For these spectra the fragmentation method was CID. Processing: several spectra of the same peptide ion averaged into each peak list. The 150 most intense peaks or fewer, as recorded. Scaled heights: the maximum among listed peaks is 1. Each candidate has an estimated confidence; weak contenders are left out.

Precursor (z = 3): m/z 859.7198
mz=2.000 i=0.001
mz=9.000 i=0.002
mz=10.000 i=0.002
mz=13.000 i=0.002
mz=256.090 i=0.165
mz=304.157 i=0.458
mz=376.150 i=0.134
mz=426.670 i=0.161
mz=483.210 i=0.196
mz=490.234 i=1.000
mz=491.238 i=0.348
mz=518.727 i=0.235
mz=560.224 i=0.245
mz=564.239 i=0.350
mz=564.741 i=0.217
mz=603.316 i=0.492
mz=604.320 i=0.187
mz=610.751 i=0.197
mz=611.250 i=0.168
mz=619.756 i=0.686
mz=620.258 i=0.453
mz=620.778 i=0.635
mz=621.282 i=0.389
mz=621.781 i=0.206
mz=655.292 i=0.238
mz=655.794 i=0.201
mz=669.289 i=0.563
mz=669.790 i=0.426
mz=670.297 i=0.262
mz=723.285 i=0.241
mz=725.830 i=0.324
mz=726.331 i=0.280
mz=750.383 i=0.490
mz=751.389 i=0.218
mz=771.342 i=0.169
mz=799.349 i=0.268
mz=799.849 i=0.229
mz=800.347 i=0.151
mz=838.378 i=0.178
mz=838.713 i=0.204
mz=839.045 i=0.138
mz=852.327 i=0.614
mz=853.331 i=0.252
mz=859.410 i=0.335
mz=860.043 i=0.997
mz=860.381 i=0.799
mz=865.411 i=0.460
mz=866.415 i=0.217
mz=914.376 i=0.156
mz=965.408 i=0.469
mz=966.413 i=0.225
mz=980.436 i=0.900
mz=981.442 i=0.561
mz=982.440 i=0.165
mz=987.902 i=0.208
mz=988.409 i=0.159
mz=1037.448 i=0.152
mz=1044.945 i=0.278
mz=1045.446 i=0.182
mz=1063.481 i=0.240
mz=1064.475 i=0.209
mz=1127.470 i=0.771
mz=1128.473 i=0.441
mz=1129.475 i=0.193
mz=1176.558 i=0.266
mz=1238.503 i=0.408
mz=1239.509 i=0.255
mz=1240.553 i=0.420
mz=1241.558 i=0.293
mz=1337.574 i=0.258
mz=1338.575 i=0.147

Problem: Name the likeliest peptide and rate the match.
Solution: SKGDGDYELASDVLM(+15.99)DDFLWER
Probability: 99%

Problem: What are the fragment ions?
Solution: 304.157 = y2, 376.150 = internal LM(+15.99)D, 426.670 = b8++, 483.210 = b9++, 490.234 = y3, 491.238 = y3 M+1, 518.727 = b10++, 560.224 = b6, 564.239 = y8++, 564.741 = y8++ M+1, 603.316 = y4, 604.320 = y4 M+1, 610.751 = b12-H2O++, 611.250 = b12-H2O++ M+1, 619.756 = b12++, 620.258 = b12++ M+1, 620.778 = y9++, 621.282 = y9++ M+1, 621.781 = y9++ M+2, 669.289 = b13++, 669.790 = b13++ M+1, 670.297 = b13++ M+2, 723.285 = b7, 725.830 = b14++, 726.331 = b14++ M+1, 750.383 = y5, 751.389 = y5 M+1, 771.342 = y12++, 799.349 = b15++, 799.849 = b15++ M+1, 800.347 = b15++ M+2, 838.378 = precursor-CH4SO+++, 838.713 = precursor-CH4SO+++ M+1, 839.045 = precursor-CH4SO+++ M+2, 852.327 = b8, 853.331 = b8 M+1, 865.411 = y6, 866.415 = y6 M+1, 914.376 = b17++, 965.408 = b9, 966.413 = b9 M+1, 980.436 = y7, 981.442 = y7 M+1, 982.440 = y7 M+2, 987.902 = b18++, 988.409 = b18++ M+1, 1063.481 = y8-CH4SO, 1064.475 = y8-CH4SO M+1, 1127.470 = y8, 1128.473 = y8 M+1, 1129.475 = y8 M+2, 1176.558 = y9-CH4SO, 1238.503 = b12, 1239.509 = b12 M+1, 1240.553 = y9, 1241.558 = y9 M+1, 1337.574 = b13, 1338.575 = b13 M+1

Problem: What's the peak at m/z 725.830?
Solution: The signal at m/z 725.830 corresponds to b14++, namely the first 14 residues (SKGDGDYELASDVL), charge 2+.